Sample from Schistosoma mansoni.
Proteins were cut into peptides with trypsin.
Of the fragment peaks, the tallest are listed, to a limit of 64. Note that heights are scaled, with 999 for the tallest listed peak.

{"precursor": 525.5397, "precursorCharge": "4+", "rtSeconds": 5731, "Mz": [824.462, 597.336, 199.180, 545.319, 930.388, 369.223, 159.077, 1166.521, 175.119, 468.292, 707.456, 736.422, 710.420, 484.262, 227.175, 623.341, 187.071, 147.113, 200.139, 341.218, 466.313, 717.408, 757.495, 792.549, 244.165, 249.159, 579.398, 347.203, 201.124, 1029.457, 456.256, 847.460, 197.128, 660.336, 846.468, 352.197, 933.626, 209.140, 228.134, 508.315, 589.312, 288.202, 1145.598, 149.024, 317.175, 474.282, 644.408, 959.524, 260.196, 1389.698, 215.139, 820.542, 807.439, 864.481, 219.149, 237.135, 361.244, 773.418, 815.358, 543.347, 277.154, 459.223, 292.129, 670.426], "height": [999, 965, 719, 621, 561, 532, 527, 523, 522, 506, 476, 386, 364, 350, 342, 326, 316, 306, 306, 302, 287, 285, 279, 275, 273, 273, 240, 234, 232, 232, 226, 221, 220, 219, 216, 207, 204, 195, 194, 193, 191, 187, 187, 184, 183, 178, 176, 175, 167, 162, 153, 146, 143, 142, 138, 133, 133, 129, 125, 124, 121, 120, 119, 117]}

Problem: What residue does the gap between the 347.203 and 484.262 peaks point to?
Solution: That is a gap of 137.059, so it matches histidine (H) (residue mass 137.059).

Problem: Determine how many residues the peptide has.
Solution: It has 18 residues.

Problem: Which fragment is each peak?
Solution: 175.12 y(1); 347.20 y(3); 484.26 y(4); 815.36 y(7); 930.39 y(8); 1029.46 y(9); 1166.52 y(10); 466.31 b(4); 579.40 b(5); 707.46 b(6); 820.54 b(7); 933.63 b(8); 237.14 b(2)-NH3; 792.55 a(7); 341.22 internal-VLQ

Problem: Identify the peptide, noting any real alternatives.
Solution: RPLVLQLIHVDESDHATR (99%)
Looks chimeric with: DAQLDFTLK (2+, m/z 525.78): 147.11 y(1); 187.07 b(2); 260.20 y(2); 361.24 y(3); 508.32 y(4); 623.34 y(5); 736.42 y(6); 864.48 y(7)